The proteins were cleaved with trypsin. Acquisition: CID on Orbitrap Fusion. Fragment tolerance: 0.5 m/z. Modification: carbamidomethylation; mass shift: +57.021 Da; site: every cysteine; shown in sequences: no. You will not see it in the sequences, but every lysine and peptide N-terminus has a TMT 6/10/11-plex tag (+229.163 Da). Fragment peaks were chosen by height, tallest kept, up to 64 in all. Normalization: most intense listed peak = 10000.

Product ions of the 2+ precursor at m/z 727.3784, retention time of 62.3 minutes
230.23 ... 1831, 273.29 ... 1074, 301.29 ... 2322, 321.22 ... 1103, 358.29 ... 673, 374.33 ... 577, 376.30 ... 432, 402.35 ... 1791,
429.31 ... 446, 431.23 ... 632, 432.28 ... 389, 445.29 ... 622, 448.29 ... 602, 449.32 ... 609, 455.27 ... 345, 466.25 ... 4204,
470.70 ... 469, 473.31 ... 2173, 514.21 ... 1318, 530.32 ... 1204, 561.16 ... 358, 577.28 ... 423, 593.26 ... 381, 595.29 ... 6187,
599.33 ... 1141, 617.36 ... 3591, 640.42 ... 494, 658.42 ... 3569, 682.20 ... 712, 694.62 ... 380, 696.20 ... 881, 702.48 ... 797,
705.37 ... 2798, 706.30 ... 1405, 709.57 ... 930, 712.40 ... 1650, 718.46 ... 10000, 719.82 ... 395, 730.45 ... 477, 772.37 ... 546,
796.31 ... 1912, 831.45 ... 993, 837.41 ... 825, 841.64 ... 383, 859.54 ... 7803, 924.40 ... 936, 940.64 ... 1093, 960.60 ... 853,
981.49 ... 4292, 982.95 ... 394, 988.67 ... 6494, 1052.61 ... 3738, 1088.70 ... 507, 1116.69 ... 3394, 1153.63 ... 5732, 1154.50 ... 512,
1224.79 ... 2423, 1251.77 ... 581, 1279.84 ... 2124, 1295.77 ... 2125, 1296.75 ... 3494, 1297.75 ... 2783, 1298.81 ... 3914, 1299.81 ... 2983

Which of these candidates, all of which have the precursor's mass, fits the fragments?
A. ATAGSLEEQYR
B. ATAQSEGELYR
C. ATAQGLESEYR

Choice A (ATAGSLEEQYR). b and y ions matched to peaks: 18 for A, 9 for B and 11 for C.

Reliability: 0.99
What each peak is:
- 273.29: a1
- 301.29: b1
- 321.22: y2-NH3
- 374.33: a2
- 402.35: b2
- 445.29: a3
- 448.29: y3-H2O
- 449.32: y3-NH3
- 455.27: b3-H2O
- 466.25: y3
- 473.31: b3
- 530.32: b4
- 595.29: y4
- 599.33: b5-H2O
- 617.36: b5
- 702.48: a6
- 712.40: b6-H2O
- 718.46: precursor-H2O++
- 730.45: b6
- 837.41: y6
- 841.64: b7-H2O
- 859.54: b7
- 924.40: y7
- 960.60: a8
- 981.49: y8
- 988.67: b8
- 1052.61: y9
- 1088.70: a9
- 1116.69: b9
- 1153.63: y10
- 1154.50: y10 13C
- 1251.77: a10
- 1279.84: b10